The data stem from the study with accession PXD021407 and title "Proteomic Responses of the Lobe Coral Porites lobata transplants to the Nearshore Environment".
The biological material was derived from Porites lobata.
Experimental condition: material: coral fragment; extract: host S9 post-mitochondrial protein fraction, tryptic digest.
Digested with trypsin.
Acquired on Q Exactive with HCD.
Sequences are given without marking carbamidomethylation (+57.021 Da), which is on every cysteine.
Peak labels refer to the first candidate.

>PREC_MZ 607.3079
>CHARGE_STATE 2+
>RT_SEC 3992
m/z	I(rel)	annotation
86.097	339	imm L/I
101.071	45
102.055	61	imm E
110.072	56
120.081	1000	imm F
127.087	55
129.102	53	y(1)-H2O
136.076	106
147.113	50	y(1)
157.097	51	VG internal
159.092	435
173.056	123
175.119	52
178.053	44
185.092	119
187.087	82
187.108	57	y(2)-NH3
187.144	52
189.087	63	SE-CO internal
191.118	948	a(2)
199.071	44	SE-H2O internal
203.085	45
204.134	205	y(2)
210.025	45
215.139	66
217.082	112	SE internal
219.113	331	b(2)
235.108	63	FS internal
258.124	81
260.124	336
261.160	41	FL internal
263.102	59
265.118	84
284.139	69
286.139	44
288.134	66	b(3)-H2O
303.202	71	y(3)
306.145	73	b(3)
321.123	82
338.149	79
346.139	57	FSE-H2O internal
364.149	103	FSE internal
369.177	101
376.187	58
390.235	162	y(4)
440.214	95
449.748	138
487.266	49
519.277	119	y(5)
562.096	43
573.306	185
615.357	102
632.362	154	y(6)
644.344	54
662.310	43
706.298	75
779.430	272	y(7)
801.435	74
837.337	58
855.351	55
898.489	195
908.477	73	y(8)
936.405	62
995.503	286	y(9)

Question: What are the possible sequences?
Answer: AFSEFLESVGK (0.99)

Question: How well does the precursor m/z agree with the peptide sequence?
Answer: Error in ppm: -1.2 (calculated m/z 607.3086).

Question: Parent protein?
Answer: EF-hand domain-containing protein (PLOB_00045306, A0ABN8PLS8), residues 102 to 112; it is shared, with other genes numbering 1.

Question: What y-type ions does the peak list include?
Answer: y1, y2, y3, y4, y5, y6, y7, y8 and y9.